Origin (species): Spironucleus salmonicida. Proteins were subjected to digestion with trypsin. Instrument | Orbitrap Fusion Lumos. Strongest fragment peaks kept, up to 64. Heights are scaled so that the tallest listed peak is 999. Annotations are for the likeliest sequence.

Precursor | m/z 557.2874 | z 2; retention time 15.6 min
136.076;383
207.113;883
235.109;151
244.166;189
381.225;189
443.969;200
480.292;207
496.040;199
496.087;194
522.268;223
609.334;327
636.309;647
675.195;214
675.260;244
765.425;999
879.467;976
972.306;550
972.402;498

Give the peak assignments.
[(765.425, "y7"), (879.467, "y8"), (207.113, "a2"), (136.076, "Y immonium"), (609.334, "y5"), (480.292, "y4"), (244.166, "y2"), (381.225, "y3"), (235.109, "b2")]

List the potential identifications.
AYNGVEVHPK
Confidence: 99%
Close rivals: none close

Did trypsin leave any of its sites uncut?
None.

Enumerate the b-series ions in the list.
b2.

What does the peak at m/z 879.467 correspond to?
The ion at m/z 879.467 is y8, corresponding to the last 8 residues (NGVEVHPK), charge 1+.